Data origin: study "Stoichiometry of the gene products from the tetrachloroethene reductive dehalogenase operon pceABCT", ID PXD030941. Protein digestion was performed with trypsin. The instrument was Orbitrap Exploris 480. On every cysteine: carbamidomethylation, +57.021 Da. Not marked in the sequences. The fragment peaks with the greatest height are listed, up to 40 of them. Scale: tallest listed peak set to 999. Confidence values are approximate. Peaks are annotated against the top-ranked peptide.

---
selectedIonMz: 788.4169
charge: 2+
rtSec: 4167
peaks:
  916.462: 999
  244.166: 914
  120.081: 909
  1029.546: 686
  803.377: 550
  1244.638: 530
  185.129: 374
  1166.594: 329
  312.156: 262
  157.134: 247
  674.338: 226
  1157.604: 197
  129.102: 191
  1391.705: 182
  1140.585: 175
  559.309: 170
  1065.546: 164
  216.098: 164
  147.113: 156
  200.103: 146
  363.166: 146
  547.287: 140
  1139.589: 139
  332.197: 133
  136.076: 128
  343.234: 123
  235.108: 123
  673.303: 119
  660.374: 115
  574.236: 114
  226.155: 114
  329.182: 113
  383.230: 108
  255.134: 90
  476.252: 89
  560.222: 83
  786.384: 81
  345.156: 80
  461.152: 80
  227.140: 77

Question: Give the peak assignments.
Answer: 147.11: y1, 244.17: y2, 343.23: y3, 559.31: y5, 674.34: y6, 803.38: y7, 916.46: y8, 1029.55: y9, 1157.60: y10, 1244.64: y11, 1391.71: y12, 185.13: b2, 332.20: b3, 547.29: b5, 660.37: b6, 129.10: y1-H2O, 226.16: y2-H2O, 227.14: y2-NH3, 1139.59: y10-H2O, 1140.59: y10-NH3, 157.13: a2, 216.10: SQ internal, 235.11: FS internal, 329.18: SQL internal, 345.16: FSQ-H2O internal, 363.17: FSQ internal, 461.15: EDSE internal, 476.25: FSQL internal, 120.08: F immonium

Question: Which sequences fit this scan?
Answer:
1. LAFSQLLEDSEVPK 99%